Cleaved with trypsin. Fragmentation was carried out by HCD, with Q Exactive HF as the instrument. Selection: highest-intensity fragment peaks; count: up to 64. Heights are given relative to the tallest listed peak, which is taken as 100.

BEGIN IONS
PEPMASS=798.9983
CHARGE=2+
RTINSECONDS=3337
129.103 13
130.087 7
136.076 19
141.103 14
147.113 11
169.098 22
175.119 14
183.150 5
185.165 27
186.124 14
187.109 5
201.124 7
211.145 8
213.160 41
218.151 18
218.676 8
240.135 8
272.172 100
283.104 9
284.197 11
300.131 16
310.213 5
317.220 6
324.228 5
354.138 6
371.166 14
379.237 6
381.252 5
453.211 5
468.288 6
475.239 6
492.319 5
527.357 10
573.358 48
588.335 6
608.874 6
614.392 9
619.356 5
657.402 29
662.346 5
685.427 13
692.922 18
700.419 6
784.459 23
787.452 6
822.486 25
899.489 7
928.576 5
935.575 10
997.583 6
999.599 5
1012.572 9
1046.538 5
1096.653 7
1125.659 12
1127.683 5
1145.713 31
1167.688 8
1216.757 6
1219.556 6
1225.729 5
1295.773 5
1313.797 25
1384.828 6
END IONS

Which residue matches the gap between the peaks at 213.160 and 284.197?
Gap: 71.037 | Match: alanine (A) | Residue mass: 71.037

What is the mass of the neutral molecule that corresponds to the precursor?
The value is 1595.982 Da, the product of (m/z − 1.00728) and 2.

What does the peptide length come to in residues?
Residue count: 16.

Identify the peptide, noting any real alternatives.
VLAPAPLLHASPLVAK
Estimated confidence: 0.99

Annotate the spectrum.
573.358 y11(2+); 213.160 b2; 1145.713 y11; 657.402 y13(2+); 185.165 a2; 1313.797 y13; 822.486 y8; 169.098 int. AP; 218.151 y2; 692.922 y14(2+); 141.103 int. AP-28; 129.103 y1-18; 685.427 y7; 284.197 b3; 147.113 y1; 527.357 y5; 935.575 y9; 614.392 y6; 211.145 int. PL; 240.135 int. APA; 1167.688 b12; 130.087 y1-17; 201.124 y2-17; 468.288 y9(2+); 317.220 y3; 1216.757 y12; 1384.828 y14; 379.237 int. PAPL; 608.874 y12(2+); 310.213 int. PLV; 324.228 int. PLL; 381.252 b4; 619.356 int. PLLHAS; 492.319 int. PAPLL; 183.150 int. PL-28

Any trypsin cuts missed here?
None present.

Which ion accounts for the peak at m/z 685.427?
The peak at m/z 685.427 comes from y7, that is, the last 7 residues (ASPLVAK), charge 1+.